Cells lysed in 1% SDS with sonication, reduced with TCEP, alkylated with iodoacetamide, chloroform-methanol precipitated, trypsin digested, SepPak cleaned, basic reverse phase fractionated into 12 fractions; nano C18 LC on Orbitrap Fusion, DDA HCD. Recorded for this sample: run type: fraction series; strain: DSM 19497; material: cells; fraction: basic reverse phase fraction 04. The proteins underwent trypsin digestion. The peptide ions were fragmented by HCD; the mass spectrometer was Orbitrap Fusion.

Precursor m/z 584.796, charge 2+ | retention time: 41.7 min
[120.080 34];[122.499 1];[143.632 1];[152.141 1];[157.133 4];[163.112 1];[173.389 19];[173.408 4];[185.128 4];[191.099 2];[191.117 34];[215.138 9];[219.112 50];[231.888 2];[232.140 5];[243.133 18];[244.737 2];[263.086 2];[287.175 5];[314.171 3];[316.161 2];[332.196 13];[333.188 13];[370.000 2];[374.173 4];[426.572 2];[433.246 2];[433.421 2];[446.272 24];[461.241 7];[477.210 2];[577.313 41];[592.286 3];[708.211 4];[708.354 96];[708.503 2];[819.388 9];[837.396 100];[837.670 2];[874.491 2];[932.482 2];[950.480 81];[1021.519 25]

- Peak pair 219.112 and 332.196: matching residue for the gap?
  The step is 113.084; leucine or isoleucine (L/I) has residue mass 113.084 and matches it.

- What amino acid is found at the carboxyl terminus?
  Arginine [R].

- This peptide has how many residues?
  It has 10 residues.

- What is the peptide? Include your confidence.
  - FALEMMLTGR (firm, 99%)

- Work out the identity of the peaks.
  120.080 imm(F) | 157.133 int(AL-CO) | 185.128 int(AL) | 191.117 a2 | 215.138 int(LT) | 219.112 b2 | 232.140 y2 | 243.133 int(LE) | 263.086 int(MM) | 314.171 int(ALE) | 316.161 y3-NH3 | 332.196 b3 | 333.188 y3 | 374.173 int(LEM) | 433.246 a4 | 446.272 y4 | 461.241 b4 | 577.313 y5 | 592.286 b5 | 708.354 y6 | 819.388 y7-H2O | 837.396 y7 | 950.480 y8 | 1021.519 y9